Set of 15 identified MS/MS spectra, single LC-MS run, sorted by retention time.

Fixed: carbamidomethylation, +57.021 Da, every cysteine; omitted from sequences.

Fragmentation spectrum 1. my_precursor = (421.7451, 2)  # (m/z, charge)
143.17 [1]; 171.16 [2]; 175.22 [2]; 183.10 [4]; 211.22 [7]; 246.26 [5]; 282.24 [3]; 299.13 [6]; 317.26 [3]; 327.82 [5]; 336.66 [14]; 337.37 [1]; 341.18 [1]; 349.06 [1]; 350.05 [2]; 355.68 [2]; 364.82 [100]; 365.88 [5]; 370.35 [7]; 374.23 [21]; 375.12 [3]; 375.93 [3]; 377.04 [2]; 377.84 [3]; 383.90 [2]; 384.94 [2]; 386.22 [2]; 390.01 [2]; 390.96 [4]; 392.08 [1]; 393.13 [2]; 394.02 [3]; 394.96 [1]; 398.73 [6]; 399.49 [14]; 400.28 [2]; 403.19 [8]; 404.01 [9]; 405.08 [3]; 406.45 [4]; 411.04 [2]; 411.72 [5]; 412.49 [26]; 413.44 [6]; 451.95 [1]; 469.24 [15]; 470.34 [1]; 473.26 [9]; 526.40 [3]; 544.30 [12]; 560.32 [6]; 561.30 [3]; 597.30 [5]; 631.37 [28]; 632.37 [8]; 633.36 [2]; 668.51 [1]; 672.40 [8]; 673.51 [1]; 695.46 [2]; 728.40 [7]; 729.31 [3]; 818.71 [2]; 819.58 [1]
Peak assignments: 175.22 y1; 246.26 y2; 317.26 y3; 374.23 y4; 473.26 y5; 544.30 y6; 672.40 y7; 336.66 y7^2; 386.22 y8^2; 171.16 b2; 469.24 b5; 597.30 b7; 282.24 b3-NH3; 412.49 prec-H2O^2; 375.12 y4 13C; 470.34 b5 13C; 673.51 y7 13C
Leading candidate: AVQAVGAAR
Reliability: firm

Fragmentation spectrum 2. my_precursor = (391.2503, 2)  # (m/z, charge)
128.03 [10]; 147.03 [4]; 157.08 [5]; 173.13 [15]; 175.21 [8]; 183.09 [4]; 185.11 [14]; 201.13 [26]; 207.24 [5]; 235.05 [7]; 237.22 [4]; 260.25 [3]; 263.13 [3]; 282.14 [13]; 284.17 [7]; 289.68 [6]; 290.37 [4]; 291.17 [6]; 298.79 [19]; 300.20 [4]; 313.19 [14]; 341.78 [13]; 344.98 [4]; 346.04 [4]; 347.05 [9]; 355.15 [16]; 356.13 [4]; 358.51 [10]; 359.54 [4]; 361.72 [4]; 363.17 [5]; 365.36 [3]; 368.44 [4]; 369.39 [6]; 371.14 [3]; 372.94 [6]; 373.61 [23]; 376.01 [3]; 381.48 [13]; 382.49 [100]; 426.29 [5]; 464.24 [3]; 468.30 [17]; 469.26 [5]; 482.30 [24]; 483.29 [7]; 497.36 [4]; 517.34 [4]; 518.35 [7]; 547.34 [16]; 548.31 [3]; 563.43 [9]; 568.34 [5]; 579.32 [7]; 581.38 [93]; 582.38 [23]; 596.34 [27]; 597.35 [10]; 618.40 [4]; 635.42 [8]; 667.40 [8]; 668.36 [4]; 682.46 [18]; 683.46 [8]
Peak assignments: 147.03 y1; 284.17 y2; 482.30 y4; 581.38 y5; 682.46 y6; 341.78 y6^2; 201.13 b2; 300.20 b3; 635.42 b6; 183.09 b2-H2O; 282.14 b3-H2O; 173.13 a2; 382.49 prec-H2O^2; 483.29 y4 13C; 582.38 y5 13C; 683.46 y6 13C
Leading candidate: VTVVVHK
Reliability: good

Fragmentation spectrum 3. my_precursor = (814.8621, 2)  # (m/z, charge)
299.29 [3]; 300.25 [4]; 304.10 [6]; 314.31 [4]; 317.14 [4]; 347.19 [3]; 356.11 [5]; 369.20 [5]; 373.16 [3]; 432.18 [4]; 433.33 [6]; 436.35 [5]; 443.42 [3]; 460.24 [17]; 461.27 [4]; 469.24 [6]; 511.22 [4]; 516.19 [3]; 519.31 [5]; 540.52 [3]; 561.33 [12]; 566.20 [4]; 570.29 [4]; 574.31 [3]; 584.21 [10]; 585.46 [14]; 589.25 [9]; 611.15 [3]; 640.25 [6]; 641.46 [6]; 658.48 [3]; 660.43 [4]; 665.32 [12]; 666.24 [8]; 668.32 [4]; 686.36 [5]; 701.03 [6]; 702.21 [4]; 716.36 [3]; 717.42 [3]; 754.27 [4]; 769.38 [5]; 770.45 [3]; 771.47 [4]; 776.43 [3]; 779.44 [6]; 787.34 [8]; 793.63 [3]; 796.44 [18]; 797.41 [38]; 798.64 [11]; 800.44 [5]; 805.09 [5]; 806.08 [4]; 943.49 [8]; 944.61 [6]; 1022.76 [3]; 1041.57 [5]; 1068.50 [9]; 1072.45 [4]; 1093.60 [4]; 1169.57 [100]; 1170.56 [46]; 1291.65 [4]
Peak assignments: 304.10 y2; 433.33 y3; 561.33 y4; 660.43 y5; 717.42 y6; 943.49 y8; 1072.45 y9; 1169.57 y10; 585.46 y10^2; 665.32 y11^2; 300.25 b3; 460.24 b4; 686.36 b6; 1068.50 b10; 796.44 y7-H2O; 668.32 b6-H2O; 432.18 a4; 787.34 a7; 797.41 b7-H2O or y7-NH3; 461.27 b4 13C; 944.61 y8 13C; 1170.56 y10 13C
Leading candidate: LDACPEEPGVQEER
Reliability: firm

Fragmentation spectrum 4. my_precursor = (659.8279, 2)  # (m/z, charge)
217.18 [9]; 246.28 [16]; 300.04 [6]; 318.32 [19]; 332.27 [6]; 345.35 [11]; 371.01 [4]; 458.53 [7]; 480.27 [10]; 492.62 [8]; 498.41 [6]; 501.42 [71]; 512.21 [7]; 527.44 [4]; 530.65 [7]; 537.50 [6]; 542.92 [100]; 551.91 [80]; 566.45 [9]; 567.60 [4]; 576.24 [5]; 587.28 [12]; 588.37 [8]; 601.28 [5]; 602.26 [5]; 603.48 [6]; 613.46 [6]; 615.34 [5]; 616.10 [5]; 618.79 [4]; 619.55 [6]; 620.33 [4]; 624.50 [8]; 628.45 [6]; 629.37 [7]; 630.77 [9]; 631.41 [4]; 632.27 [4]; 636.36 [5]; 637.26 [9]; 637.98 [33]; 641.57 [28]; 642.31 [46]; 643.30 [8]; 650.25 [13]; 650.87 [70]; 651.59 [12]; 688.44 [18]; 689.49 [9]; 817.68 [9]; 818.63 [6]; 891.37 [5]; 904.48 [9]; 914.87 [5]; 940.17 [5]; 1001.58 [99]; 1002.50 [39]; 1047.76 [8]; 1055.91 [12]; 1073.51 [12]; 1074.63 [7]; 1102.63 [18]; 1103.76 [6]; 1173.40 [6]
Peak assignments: 246.28 y2; 345.35 y3; 458.53 y4; 587.28 y5; 688.44 y6; 817.68 y7; 904.48 y8; 1001.58 y9; 501.42 y9^2; 1102.63 y10; 551.91 y10^2; 217.18 b2; 318.32 b3; 631.41 b6; 1073.51 b10; 542.92 y10-H2O^2; 300.04 b3-H2O; 613.46 b6-H2O; 650.87 prec-H2O^2; 689.49 y6 13C; 818.63 y7 13C; 1002.50 y9 13C; 1074.63 b10 13C; 1103.76 y10 13C
Leading candidate: TDTPSETELVAR
Reliability: firm

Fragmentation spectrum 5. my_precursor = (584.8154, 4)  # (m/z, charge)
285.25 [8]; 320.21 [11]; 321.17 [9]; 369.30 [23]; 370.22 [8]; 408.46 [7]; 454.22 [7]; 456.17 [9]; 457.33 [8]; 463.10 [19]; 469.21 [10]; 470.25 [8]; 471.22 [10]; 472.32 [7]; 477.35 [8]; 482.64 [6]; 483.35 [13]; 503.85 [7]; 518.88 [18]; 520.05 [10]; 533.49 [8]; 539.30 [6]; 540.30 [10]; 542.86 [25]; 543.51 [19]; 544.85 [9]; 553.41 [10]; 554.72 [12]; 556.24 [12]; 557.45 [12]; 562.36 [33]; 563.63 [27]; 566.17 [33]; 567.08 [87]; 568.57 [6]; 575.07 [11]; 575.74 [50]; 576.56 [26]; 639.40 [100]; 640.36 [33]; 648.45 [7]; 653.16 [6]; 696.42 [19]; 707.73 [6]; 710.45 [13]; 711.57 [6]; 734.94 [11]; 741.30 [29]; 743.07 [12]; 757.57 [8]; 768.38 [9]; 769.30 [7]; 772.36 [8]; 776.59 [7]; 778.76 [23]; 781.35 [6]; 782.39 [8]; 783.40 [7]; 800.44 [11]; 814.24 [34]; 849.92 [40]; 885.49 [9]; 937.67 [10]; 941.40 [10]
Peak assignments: 639.40 y7; 710.45 y8; 781.35 y9; 566.17 b11^2; 707.73 b14^2; 743.07 b15^2; 778.76 b16^2; 814.24 b17^2; 849.92 b18^2; 567.08 b18^3; 800.44 b8-H2O; 640.36 y7 13C; 711.57 y8 13C
Leading candidate: KEPHAASPIQAPEGAAAAPVAPAGK
Reliability: good

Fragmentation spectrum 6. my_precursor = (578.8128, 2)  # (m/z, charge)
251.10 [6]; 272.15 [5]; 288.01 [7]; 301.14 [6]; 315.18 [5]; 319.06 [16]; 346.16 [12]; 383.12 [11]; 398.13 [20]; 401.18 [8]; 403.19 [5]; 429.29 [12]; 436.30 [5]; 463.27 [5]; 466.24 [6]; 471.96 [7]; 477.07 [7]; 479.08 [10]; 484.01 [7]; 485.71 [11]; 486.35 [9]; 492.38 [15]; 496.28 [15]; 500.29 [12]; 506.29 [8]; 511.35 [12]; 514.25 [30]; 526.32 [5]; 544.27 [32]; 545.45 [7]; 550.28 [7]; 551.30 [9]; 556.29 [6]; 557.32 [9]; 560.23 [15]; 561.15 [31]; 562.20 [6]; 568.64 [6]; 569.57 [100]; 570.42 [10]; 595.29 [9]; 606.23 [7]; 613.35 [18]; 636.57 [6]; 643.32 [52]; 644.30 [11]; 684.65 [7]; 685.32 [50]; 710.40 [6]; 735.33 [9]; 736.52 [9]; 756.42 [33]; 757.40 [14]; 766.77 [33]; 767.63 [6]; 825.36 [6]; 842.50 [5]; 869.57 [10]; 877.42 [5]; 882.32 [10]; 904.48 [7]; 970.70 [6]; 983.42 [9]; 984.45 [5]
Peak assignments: 315.18 y3; 429.29 y4; 544.27 y5; 643.32 y6; 756.42 y7; 869.57 y8; 485.71 y9^2; 550.28 y10^2; 288.01 b3; 401.18 b4; 514.25 b5; 613.35 b6; 842.50 b8; 526.32 y5-H2O; 383.12 b4-H2O; 496.28 b5-H2O; 595.29 b6-H2O; 710.40 b7-H2O; 825.36 b8-NH3; 569.57 prec-H2O^2; 545.45 y5 13C; 644.30 y6 13C; 757.40 y7 13C
Leading candidate: GETLLVDNPAK
Reliability: firm

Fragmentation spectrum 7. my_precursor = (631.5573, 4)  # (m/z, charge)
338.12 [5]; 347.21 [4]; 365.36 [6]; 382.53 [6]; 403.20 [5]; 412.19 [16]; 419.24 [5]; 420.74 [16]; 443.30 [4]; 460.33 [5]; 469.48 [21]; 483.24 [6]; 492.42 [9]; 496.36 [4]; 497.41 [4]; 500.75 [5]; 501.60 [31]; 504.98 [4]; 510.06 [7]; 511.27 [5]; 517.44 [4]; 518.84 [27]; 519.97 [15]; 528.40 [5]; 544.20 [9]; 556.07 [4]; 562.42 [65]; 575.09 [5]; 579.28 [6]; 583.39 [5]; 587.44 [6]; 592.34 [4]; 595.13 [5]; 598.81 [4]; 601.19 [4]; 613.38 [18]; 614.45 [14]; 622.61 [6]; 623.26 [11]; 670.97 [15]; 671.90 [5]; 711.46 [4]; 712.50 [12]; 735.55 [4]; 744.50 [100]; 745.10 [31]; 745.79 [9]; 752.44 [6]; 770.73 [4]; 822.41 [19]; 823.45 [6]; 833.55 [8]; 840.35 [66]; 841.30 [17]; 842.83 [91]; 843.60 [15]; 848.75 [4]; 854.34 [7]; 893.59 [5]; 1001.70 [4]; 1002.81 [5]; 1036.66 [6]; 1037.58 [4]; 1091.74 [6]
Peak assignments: 670.97 y12^2; 744.50 y13^2; 842.83 y15^2; 562.42 y15^3; 712.50 b6; 840.35 b7; 420.74 b7^2; 469.48 b8^2; 1036.66 b9; 518.84 b9^2; 623.26 b5-H2O; 822.41 b7-H2O; 823.45 b7-H2O 13C; 841.30 b7 13C; 1037.58 b9 13C
Leading candidate: EQHDMAQPVFSPAVQRPDEVSR
Reliability: good

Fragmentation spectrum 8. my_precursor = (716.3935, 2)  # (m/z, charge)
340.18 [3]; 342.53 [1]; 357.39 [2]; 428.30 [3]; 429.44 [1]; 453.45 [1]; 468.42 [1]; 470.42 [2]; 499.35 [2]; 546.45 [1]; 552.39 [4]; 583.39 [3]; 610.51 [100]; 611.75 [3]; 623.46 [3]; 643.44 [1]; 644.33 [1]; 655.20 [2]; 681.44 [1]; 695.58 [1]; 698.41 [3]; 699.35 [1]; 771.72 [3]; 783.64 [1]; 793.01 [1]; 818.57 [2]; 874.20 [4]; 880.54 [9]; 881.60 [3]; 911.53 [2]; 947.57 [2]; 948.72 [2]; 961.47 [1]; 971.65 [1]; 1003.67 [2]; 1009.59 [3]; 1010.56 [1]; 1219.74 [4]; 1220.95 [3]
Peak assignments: 880.54 y8; 1009.59 y9; 1219.74 y11; 610.51 y11^2; 552.39 b5; 947.57 b9-NH3; 881.60 y8 13C; 1010.56 y9 13C
Leading candidate: LVPIEPDEAPVPR
Reliability: good

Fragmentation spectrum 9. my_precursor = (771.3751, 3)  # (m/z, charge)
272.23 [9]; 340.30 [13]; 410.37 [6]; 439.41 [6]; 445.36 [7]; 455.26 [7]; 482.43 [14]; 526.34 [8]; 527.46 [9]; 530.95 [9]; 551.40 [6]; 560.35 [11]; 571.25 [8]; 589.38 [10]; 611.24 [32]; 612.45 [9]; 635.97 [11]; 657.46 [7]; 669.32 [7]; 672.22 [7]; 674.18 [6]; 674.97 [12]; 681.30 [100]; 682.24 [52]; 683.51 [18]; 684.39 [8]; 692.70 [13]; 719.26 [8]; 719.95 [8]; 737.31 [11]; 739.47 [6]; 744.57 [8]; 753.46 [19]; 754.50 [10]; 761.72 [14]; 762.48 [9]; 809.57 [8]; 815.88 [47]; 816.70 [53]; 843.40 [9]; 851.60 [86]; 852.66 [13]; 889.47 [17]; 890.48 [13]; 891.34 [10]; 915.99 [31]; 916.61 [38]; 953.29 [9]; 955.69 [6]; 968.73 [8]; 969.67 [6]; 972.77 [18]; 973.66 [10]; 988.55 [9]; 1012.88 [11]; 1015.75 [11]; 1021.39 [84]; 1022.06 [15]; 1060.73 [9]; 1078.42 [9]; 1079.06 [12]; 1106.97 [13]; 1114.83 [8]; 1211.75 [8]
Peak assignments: 674.18 y5; 889.47 y7; 445.36 y7^2; 988.55 y8; 551.40 y9^2; 737.31 y13^2; 815.88 y15^2; 851.60 y16^2; 915.99 y17^2; 972.77 y18^2; 1021.39 y19^2; 681.30 y19^3; 1078.42 y20^2; 1106.97 y21^2; 272.23 b3; 482.43 b5; 739.47 b8; 611.24 b6 or y17^3; 890.48 y7 13C
Leading candidate: VGDPLEAGTDQGALVSQQHFDK
Reliability: firm

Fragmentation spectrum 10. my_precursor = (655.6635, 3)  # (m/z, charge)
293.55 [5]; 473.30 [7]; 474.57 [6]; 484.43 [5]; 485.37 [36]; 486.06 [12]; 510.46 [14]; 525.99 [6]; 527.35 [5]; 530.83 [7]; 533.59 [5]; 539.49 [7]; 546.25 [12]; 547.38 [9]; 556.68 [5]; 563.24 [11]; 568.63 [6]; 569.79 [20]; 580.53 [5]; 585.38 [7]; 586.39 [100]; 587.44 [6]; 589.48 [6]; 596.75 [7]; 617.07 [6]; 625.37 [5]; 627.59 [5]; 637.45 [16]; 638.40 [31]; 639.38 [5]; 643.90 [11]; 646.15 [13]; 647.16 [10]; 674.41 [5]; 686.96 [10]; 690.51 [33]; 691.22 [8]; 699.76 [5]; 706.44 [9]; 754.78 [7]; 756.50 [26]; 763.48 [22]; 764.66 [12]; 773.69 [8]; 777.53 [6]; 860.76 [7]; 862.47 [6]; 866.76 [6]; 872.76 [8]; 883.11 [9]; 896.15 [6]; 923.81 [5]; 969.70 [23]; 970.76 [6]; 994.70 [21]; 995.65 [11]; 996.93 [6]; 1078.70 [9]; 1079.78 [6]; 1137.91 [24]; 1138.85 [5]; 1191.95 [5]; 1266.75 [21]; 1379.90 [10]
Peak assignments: 586.39 y5; 756.50 y7; 686.96 y13^2; 883.11 y16^2; 706.44 b6; 777.53 b7; 1078.70 b10; 1266.75 b12; 1379.90 b13; 690.51 b13^2; 896.15 b17^2; 587.44 y5 13C; 1079.78 b10 13C
Leading candidate: TVQTYLAEDGMGLPTNVR
Reliability: good

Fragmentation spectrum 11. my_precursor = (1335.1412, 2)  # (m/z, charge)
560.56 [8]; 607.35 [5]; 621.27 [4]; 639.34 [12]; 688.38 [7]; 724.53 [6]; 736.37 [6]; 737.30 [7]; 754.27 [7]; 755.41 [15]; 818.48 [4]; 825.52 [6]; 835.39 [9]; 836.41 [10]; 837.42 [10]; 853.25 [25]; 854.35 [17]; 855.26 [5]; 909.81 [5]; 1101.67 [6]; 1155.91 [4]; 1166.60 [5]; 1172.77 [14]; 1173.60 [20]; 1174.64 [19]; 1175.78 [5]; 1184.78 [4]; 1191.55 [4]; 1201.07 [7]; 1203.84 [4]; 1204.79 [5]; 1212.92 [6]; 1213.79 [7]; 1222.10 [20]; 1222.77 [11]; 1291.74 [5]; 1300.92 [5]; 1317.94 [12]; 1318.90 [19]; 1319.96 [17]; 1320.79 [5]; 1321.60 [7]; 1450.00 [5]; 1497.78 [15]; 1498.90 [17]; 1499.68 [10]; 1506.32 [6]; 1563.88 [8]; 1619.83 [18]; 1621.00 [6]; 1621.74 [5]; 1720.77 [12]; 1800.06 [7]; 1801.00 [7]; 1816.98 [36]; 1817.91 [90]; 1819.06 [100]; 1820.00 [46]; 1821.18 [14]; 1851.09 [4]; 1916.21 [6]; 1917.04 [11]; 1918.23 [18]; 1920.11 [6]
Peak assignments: 688.38 y6; 1172.77 y10; 724.53 y12^2; 1816.98 y17; 1916.21 y18; 639.34 b6; 754.27 b7; 853.25 b8; 1222.77 b13; 1497.78 b15; 1800.06 y17-NH3; 621.27 b6-H2O; 736.37 b7-H2O; 835.39 b8-H2O; 836.41 b8-NH3; 1204.79 b13-H2O; 825.52 a8; 854.35 b8 13C; 1498.90 b15 13C; 1801.00 y17-NH3 13C
Leading candidate: VEGHTDDVPTGGGQFPSNWELSLAR
Reliability: good

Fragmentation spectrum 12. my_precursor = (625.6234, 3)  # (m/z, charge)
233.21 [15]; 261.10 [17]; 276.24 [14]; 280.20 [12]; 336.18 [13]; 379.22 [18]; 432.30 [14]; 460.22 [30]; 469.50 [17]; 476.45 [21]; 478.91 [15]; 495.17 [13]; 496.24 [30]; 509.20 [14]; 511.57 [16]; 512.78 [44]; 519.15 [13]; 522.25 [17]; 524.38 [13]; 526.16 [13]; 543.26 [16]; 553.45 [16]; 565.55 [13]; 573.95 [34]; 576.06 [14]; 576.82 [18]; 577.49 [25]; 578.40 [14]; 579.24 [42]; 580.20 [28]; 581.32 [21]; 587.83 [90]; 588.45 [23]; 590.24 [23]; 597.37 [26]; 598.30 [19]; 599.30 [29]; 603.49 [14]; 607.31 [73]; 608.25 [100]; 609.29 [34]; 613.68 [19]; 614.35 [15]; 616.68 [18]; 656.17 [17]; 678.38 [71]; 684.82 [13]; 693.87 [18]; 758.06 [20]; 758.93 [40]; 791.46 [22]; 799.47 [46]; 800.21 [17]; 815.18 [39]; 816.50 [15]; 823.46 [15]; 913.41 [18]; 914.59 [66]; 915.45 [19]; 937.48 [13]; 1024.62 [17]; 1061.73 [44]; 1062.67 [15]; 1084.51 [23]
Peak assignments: 476.45 y4; 577.49 y5; 678.38 y6; 791.46 y7; 522.25 b5; 937.48 b8; 469.50 b8^2; 1084.51 b9; 599.30 b10^2; 758.06 b13^2; 379.22 a4
Leading candidate: GAYDDTWQFITTDVSR
Reliability: good

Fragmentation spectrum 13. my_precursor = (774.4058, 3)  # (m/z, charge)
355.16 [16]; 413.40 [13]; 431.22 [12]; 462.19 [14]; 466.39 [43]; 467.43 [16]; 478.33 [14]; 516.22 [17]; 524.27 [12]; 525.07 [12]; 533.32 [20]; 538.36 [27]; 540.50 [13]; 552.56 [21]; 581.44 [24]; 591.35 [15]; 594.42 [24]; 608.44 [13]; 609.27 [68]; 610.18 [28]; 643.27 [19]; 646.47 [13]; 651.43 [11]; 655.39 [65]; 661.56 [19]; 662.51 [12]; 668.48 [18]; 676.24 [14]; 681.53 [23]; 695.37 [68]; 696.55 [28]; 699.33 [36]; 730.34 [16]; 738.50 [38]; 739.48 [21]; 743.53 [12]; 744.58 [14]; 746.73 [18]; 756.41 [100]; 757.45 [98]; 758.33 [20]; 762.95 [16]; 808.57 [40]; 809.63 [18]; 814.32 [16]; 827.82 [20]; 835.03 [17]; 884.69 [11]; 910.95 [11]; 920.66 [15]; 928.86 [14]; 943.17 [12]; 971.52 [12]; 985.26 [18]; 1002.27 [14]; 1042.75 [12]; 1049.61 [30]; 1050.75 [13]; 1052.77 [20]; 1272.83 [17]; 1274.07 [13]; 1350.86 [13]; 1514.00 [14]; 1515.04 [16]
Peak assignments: 466.39 y4; 594.42 y5; 695.37 y6; 808.57 y7; 971.52 y8; 1272.83 y11; 827.82 y15^2; 884.69 y16^2; 668.48 b8; 1049.61 b12; 1350.86 b15; 676.24 b15^2; 814.32 b17^2; 928.86 b19^2; 1002.27 b20^2; 1052.77 b21^2; 651.43 b8-NH3; 609.27 b14-H2O^2; 467.43 y4 13C; 696.55 y6 13C; 809.63 y7 13C; 1050.75 b12 13C
Leading candidate: AGLLGAANPNGIADDYITQFTAK
Reliability: good

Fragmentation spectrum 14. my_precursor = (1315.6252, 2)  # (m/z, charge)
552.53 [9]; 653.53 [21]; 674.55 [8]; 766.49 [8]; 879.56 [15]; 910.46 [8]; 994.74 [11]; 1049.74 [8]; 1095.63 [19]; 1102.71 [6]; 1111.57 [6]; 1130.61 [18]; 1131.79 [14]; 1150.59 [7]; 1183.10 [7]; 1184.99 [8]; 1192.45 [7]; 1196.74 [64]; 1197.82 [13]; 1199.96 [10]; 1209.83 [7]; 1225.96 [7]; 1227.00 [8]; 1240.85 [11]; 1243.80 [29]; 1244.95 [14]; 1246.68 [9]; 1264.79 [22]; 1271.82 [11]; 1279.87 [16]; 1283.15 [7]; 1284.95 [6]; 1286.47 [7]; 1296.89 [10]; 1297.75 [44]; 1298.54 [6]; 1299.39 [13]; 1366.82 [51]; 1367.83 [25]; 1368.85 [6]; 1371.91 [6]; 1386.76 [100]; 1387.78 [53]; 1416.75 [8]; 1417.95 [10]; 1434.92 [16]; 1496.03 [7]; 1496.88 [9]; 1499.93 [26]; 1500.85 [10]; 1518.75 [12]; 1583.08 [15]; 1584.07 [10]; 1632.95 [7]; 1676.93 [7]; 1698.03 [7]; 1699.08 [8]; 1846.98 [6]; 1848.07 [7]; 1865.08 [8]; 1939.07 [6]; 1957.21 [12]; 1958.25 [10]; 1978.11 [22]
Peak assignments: 552.53 y4; 653.53 y5; 766.49 y6; 879.56 y7; 994.74 y8; 1095.63 y9; 1196.74 y10; 1366.82 y12; 1496.03 y13; 1583.08 y14; 1698.03 y15; 1957.21 y18; 674.55 b6; 1264.79 b12; 1434.92 b14; 1865.08 b18; 1978.11 b19; 1939.07 y18-H2O; 1246.68 b12-H2O; 1416.75 b14-H2O; 1417.95 b14-NH3; 1518.75 b15-NH3; 1846.98 b18-H2O; 1197.82 y10 13C; 1367.83 y12 13C; 1584.07 y14 13C; 1699.08 y15 13C; 1958.25 y18 13C
Leading candidate: ALFVENGDSDSEGLTTDIITEFEK
Reliability: firm

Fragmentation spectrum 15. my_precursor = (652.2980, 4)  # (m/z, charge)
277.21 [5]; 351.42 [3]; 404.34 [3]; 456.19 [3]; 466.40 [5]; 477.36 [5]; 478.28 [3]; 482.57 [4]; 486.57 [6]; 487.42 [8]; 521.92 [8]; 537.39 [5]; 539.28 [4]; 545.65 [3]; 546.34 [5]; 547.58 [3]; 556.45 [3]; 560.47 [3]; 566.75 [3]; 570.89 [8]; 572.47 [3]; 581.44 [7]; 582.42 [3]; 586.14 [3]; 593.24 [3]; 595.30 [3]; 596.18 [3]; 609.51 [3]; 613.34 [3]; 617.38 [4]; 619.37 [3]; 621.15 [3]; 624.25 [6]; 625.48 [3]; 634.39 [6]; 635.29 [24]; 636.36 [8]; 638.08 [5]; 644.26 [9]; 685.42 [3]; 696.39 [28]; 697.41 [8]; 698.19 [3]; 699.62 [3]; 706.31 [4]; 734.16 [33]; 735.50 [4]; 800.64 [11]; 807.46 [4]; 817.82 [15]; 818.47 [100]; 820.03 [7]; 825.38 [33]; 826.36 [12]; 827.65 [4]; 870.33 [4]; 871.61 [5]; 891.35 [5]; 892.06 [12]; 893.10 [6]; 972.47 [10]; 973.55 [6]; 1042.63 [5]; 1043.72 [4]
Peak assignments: 351.42 y3; 466.40 y4; 581.44 y5; 696.39 y6; 825.38 y7; 972.47 y8; 570.89 y10^2; 827.65 y15^2; 734.16 b13^2; 817.82 b15^2; 277.21 y2-NH3; 582.42 y5 13C; 697.41 y6 13C; 826.36 y7 13C; 973.55 y8 13C
Leading candidate: SPAYMEHHPFGVIPAFEDDDGFK
Reliability: good

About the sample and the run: Sample species: Myxococcus xanthus DK 1622. Sample details: strain: DK1622; material: colony cells from interaction zone; medium: CTT agar (1.5%); pairing: wild type with wild type (non-boundary); genotype: wild type. The proteins were cleaved with trypsin. For these measurements the instrument was LTQ Orbitrap Velos and fragmentation was done by CID. MS2 resolution: low (0.5 m/z tolerance).